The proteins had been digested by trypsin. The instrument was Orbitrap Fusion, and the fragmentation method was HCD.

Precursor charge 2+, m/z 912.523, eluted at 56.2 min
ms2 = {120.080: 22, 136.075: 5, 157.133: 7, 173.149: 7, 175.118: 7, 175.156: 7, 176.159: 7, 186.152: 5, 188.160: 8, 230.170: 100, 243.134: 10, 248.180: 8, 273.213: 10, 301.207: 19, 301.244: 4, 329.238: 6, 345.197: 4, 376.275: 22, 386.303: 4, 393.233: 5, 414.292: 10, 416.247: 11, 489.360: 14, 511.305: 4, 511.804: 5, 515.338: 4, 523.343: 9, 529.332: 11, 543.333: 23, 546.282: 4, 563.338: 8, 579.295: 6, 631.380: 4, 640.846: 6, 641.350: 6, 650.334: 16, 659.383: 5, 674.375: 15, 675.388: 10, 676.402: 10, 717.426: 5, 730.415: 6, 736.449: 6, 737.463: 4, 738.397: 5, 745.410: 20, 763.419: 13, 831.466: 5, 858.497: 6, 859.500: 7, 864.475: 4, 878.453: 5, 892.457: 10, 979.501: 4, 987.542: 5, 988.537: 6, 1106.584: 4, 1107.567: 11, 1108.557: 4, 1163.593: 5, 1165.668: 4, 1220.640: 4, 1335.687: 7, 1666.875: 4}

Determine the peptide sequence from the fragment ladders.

Given a precursor m/z of 912.523 and a charge of 2+, the neutral mass equals 1823.031 Da.

y ions: C-terminus first, starting mass water plus a proton (19.018):
y1 376.275: +357.257 = K(+229.16)
y2 489.360: +113.085 = L/I
y? 1165.668: +676.308 = a gap of unknown composition
Between the last y ion and the whole peptide (MH+): 658.37 = a gap of unknown composition

b series, N-terminal residue first, counted from a proton (1.007):
b1 329.238: +328.231 = V with the terminal +229.16
b3 546.282: +217.044 = a gap, perhaps C(+57.02) + G
b4 659.383: +113.101 = L/I
b5 730.415: +71.032 = A
b6 831.466: +101.051 = T
b8 1107.567: +276.101 = a gap, perhaps E + F
b9 1220.640: +113.073 = L/I
MH+ - H2O - last b ion: 585.39 = a gap of unknown composition

Joining the ladders at b 1220.640 and y 489.360: 115.05 = D

That gives (tmt)-V<gap 217.044>LAT<gap 276.101>LDLK(tmt); these steps do not settle the rest. Leu and Ile weigh the same, so both are written L.

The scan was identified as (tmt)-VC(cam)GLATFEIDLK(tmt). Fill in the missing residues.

C(cam)G weighs 217.052, for the gap of 217.044.
FE weighs 276.111, for the gap of 276.101.
Peptide mass: 1823.027 Da (calculated).

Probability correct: 0.99
Ions assigned:
* 376.275 = y1
* 489.360 = y2
* 1165.668 = y8
* 329.238 = b1
* 546.282 = b3
* 659.383 = b4
* 730.415 = b5
* 831.466 = b6
* 1107.567 = b8
* 1220.640 = b9
* 1335.687 = b10
* 301.244 = a1
* 631.380 = a4
* 120.080 = imm F
* 230.170 = whole tag